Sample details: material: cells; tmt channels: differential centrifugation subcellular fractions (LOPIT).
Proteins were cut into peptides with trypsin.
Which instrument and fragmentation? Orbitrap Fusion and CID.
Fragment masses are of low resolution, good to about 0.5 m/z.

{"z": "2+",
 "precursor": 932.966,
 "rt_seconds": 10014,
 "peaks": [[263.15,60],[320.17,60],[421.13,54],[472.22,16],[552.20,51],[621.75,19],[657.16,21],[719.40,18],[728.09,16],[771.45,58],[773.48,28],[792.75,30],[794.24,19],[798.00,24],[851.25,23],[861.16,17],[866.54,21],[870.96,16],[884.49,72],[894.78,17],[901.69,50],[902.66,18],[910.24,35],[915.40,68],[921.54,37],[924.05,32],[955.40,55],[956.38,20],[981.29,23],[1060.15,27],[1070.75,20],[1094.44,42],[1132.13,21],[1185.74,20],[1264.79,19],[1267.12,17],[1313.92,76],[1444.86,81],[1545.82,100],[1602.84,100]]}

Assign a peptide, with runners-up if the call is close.
  (tmt)-EIEGLLADDGAMTGPF, 99%

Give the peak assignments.
263.15 y2+, 320.17 y3+, 421.13 y4+, 472.22 b2+, 552.20 y5+, 771.45 b5+, 866.54 b6-H2O+, 884.49 b6+, 910.24 y9+, 924.05 precursor-H2O++, 955.40 b7+, 956.38 b7+ iso1, 981.29 y10+, 1070.75 b8+, 1094.44 y11+, 1185.74 b9+, 1264.79 y13+, 1444.86 b12+, 1545.82 b13+, 1602.84 b14+